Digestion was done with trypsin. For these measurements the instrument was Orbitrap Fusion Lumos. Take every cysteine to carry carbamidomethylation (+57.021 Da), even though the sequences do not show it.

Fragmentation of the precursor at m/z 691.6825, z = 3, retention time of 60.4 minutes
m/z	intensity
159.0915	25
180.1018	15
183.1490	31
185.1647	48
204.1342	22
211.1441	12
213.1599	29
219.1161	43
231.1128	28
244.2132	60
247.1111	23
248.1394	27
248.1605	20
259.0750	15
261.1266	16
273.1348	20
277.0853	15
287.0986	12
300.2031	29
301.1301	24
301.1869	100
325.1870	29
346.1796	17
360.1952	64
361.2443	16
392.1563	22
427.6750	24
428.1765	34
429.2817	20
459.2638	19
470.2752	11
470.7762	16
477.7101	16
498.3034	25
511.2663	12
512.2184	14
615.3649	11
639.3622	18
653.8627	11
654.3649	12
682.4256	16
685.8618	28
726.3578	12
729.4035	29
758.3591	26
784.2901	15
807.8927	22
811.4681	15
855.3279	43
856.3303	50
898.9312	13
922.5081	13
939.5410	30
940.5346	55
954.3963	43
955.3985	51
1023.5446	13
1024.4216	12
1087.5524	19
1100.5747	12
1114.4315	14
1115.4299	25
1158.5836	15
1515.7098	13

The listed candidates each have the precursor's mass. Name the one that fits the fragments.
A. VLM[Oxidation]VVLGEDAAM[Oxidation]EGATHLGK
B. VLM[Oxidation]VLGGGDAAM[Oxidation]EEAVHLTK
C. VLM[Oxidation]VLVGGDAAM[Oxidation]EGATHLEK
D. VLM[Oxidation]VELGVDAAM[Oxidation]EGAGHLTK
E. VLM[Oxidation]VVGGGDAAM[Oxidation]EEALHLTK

Answer: E
Matches (b and y ions) = 7 for A, 7 for B, 4 for C, 7 for D and 14 for E.

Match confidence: very high
Interpreted peaks: 248.1605 (y2); 361.2443 (y3); 498.3034 (y4); 682.4256 (y6); 811.4681 (y7); 1087.5524 (y9); 1158.5836 (y10); 1515.7098 (y15); 758.3591 (y15^2); 807.8927 (y16^2); 213.1599 (b2); 360.1952 (b3); 459.2638 (b4); 729.4035 (b8); 922.5081 (y8-H2O); 1023.5446 (y9-CH4SO); 726.3578 (y15-CH4SO^2); 654.3649 (b7-H2O); 185.1647 (a2); 287.0986 (int(GGGD)); 346.1796 (int(M[Oxidation]VV))